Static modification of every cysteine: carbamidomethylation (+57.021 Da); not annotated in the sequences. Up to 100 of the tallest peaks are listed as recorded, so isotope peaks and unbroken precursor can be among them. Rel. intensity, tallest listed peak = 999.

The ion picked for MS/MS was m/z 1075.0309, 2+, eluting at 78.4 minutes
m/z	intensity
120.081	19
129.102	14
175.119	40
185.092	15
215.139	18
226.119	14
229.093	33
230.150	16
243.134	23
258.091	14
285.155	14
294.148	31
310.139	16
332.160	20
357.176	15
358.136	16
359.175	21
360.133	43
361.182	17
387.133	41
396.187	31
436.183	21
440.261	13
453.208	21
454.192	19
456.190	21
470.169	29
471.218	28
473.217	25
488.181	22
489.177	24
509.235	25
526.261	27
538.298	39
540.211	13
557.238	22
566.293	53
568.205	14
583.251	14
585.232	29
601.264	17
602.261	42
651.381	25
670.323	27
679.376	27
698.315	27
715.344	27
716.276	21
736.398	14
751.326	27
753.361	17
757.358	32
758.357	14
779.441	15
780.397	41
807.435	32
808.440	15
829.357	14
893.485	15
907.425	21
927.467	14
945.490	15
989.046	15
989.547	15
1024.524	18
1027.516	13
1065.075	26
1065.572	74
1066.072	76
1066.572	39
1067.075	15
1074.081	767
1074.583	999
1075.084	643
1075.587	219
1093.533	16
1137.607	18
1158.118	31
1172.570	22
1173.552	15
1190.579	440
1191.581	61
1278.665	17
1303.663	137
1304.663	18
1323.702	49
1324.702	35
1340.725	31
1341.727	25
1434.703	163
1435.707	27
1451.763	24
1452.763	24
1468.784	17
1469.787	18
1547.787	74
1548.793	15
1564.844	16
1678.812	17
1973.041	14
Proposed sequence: LENNMLMLPSVRPQDAGTY - 99%
Modifications: none
Chemical formula: C92H149N25O30S2
Intensity explained: 27%
Backbone bonds with an ion: 10 of 18
Protein match: Basement membrane-specific heparan sulfate proteoglycan core protein (HSPG2, P98160)
Species: Homo sapiens
Measured neutral mass: 2148.047 Da
Order taken from the database: L1-E2, S10-V11, P13-Y19
Fragment annotation: y7 751.326; y8 907.425; y10 1093.533; y11 1190.579; y12 1303.663; y13 1434.703; y14 1547.787; b2 243.134; b3 357.176; b4 471.218; b5 602.261; b6 715.344; y11-H2O 1172.570; y11-NH3 1173.552; b4-H2O 453.208; b4-NH3 454.192; b5-NH3 585.232; b6-NH3 698.315; b7-NH3 829.357; a2 215.139; internal-PS 185.092; internal-PQ 226.119; internal-NN 229.093; internal-ENN 358.136; internal-NML 359.175; internal-NNM 360.133; internal-PSVR 440.261; internal-NNML 473.217; internal-ENNM 489.177; y11 13C 1191.581; y12 13C 1304.663; y13 13C 1435.707; y14 13C 1548.793

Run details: Species: Homo sapiens. MS/MS fragmentation: HCD.